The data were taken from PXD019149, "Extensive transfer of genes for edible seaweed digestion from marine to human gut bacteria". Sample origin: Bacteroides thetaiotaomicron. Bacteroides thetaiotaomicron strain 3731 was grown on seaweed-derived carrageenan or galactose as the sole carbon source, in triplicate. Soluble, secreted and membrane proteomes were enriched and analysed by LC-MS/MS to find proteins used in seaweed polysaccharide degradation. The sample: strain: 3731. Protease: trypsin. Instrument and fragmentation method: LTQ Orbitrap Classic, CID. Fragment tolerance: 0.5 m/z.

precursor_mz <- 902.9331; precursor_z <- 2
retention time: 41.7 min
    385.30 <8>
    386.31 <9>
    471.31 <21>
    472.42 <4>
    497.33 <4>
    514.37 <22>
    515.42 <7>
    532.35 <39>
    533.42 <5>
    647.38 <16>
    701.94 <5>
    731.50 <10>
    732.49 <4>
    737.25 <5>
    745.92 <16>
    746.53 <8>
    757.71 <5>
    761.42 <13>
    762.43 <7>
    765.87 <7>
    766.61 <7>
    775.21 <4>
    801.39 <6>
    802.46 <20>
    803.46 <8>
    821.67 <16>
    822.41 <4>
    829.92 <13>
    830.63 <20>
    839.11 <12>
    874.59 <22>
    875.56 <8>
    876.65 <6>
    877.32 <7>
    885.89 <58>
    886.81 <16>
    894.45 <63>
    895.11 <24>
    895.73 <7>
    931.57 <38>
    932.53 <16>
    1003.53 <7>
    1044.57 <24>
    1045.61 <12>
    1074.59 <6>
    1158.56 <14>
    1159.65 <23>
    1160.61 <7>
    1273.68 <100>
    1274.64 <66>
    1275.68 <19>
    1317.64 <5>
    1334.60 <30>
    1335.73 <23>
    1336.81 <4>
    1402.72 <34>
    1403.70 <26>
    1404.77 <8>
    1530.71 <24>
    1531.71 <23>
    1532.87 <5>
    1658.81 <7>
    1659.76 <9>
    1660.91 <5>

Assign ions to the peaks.
y_4: 532.35
y_5 +D: 647.38
y_6 +N: 761.42
y_7 +L: 874.59
y_8 +E: 1003.53
y_9 +A: 1074.59
y_11 +PY: 1334.60
y_12++ +R: 745.92
b_3 +WQR: 471.31
b_5 +PY: 731.50
b_6 +A: 802.46
b_7 +E: 931.57
b_8 +L: 1044.57
b_9 +N: 1158.56
b_10 +D: 1273.68
b_11 +E: 1402.72
b_11++: 701.94
b_12 +Q: 1530.71
b_12++: 765.87
b_13 +Q: 1658.81
b_13++: 829.92
y_3-H2O: 385.30
y_3-NH3: 386.31
y_4-H2O: 514.37
y_11-NH3: 1317.64
b_3 isotope: 472.42
y_4-H2O isotope: 515.42
y_4 isotope: 533.42
b_5 isotope: 732.49
y_6 isotope: 762.43
b_6 isotope: 803.46
y_7 isotope: 875.56
b_7 isotope: 932.53
b_8 isotope: 1045.61
b_10 isotope: 1274.64
y_11 isotope: 1335.73
b_11 isotope: 1403.70
b_12 isotope: 1531.71

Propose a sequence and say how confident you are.
WQRPYAELNDEQQK (high, 99%)

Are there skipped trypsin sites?
No missed sites.